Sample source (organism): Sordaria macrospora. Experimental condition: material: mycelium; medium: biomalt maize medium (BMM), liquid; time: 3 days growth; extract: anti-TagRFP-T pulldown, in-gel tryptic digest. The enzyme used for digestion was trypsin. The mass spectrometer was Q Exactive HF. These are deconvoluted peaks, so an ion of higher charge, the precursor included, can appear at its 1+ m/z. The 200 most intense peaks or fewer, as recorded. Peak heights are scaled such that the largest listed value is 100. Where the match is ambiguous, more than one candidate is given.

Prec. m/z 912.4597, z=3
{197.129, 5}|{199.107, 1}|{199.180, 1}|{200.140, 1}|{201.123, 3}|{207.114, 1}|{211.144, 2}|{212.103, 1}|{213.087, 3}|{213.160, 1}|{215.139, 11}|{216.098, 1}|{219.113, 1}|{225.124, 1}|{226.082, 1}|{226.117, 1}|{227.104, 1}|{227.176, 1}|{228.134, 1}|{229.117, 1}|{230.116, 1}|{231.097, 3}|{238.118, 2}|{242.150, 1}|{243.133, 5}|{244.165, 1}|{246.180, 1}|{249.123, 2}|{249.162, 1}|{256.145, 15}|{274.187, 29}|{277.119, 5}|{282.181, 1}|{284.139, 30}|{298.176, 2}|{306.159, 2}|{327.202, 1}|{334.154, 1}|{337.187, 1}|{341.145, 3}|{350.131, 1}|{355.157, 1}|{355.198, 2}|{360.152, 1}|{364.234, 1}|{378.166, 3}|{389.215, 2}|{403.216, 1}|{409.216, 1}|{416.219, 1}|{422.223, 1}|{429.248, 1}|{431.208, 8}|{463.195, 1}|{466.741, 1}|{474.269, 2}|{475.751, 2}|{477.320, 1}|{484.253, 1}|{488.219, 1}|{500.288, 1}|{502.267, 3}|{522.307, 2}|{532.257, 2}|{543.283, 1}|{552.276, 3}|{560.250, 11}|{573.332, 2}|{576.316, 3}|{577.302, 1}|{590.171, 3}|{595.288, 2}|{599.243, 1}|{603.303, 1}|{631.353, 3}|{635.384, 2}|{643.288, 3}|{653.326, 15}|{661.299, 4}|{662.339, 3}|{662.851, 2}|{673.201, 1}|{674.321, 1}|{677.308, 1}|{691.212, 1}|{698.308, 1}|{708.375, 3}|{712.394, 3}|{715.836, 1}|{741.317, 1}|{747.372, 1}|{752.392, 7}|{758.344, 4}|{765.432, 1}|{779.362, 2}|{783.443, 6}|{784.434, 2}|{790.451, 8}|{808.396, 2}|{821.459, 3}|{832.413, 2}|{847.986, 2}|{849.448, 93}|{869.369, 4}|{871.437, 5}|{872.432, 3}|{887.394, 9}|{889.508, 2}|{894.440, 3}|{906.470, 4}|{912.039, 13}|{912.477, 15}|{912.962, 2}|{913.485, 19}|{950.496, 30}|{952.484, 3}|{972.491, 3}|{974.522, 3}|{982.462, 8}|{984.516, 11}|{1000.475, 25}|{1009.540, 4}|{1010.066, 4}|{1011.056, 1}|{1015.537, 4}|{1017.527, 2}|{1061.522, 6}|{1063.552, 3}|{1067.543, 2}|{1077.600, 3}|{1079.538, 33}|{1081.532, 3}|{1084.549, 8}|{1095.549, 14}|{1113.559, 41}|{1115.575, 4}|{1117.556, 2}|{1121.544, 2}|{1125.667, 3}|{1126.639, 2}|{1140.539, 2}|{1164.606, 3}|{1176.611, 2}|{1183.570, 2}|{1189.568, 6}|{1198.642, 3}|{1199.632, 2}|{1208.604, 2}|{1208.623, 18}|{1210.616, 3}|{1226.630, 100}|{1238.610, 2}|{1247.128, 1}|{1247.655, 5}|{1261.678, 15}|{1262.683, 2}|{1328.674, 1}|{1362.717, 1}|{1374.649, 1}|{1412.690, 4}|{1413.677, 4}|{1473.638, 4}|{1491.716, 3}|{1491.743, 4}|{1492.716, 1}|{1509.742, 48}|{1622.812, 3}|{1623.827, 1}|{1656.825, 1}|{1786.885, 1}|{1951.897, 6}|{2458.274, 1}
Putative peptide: EIYGEGTHLIIPWFETPVTYDVR
Estimated confidence: near certain, 99%
PTMs: none
Chemical formula: C129H187N29O37
Precursor mass error: -2.6 ppm
Cleavages seen: 14 of 22
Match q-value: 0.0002
Stretches of unproven order: E1-I2, Y3-H8, W13-F14, V22-R23
Marked peaks: PV internal at 197.129, TP internal at 199.107, LI-CO internal at 199.180, VT internal at 201.123, IP internal at 211.144, ET-H2O internal at 213.087, a2 at 215.139, b2-H2O at 225.124, LI internal at 227.176, ET internal at 231.097, b2 at 243.133, FE-CO internal at 249.123, PW-CO internal at 256.145, y2 at 274.187, FE internal at 277.119, PW internal at 284.139, TPV internal at 298.176, WF-CO internal at 306.159, WF internal at 334.154, HLI internal at 364.234, FET internal at 378.166, y3 at 389.215, y7-H2O²⁺ at 416.219, PWF internal at 431.208, WFE internal at 463.195, y8-H2O²⁺ at 466.741, y8²⁺ at 475.751, HLII internal at 477.320, y4 at 552.276, PWFE internal at 560.250, y5 at 653.326, PWFET internal at 661.299, y6 at 752.392, y7-NH3 at 832.413, y7 at 849.448, b8 at 887.394, y8 at 950.496, b9-H2O at 982.462, y16-H2O²⁺ at 984.516, b9 at 1000.475, y9-H2O at 1061.522, y18-H2O²⁺ at 1063.552, y9 at 1079.538, b10-H2O at 1095.549, b10 at 1113.559, a11 at 1198.642, y10-H2O at 1208.604, b11-H2O at 1208.623, b11 at 1226.630, y21-NH3²⁺ at 1238.610, y21²⁺ at 1247.128, y11 at 1412.690, y12-H2O at 1491.716, y12-H2O+i at 1492.716, y12 at 1509.742, y13 at 1622.812, y13+i at 1623.827